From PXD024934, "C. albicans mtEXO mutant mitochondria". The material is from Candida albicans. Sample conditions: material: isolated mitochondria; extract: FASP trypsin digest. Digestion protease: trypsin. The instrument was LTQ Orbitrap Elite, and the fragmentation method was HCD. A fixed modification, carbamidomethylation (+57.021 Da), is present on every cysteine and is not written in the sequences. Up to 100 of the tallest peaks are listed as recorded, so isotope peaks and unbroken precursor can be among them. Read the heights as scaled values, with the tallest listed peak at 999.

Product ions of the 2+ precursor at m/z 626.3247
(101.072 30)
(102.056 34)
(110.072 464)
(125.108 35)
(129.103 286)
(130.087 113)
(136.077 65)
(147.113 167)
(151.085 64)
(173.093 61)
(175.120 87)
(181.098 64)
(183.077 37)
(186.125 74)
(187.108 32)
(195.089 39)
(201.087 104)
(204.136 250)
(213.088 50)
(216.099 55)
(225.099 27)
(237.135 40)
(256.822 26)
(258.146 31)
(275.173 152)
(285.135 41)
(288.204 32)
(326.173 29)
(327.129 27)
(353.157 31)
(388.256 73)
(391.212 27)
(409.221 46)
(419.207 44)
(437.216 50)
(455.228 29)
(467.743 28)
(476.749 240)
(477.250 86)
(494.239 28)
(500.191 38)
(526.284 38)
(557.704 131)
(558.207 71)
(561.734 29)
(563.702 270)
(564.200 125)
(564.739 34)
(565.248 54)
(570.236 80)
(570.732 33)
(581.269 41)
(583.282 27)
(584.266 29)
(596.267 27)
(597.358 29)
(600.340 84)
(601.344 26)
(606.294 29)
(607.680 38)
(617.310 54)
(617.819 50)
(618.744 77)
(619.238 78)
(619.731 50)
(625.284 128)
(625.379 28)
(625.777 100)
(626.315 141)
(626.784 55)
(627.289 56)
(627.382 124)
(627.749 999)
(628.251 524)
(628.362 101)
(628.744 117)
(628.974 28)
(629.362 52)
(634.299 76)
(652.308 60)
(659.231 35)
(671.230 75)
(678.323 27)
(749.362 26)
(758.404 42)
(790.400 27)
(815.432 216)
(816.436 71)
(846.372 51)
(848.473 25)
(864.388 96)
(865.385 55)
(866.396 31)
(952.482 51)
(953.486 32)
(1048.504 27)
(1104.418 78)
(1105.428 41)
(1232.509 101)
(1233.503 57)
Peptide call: EAVHGSAPDIAGK [0.99]
PTMs: none; Theoretical neutral mass: 1250.6255 Da; Bonds covered: 11 of 12; Organism: Candida albicans; Termini: one end was not made by the enzyme
Labelled peaks: 110.07 Imm-H, 129.10 y1-H2O, 204.14 y2, 476.75 y10^2+, 815.43 y9, 147.11 y1, 275.17 y3, 130.09 y1-NH3, 201.09 b2, 864.39 b9, 477.25 y10^2+ 13C, 600.34 y6, 634.30 b7-H2O, 186.13 y2-H2O, 388.26 y4, 816.44 y9 13C, 173.09 a2, 652.31 b7, 865.39 b9 13C, 216.10 internal GSA, 617.31 parent-H2O^2+, 846.37 b9-H2O, 952.48 y10, 617.82 parent-NH3^2+, 213.09 internal PD, 437.22 b4, 409.22 a4, 419.21 b4-H2O, 758.40 y8, 581.27 b6, 237.14 internal VH, 195.09 internal HG, 526.28 y11^2+, 183.08 b2-H2O, 102.06 a1, 187.11 y2-NH3, 953.49 y10 13C, 866.40 b9 13C2, 258.15 y3-NH3, 353.16 internal HGSA, 326.17 internal PDI, 494.24 b5, 467.74 y10-H2O^2+, 1048.50 b11, 601.34 y6 13C, 749.36 b8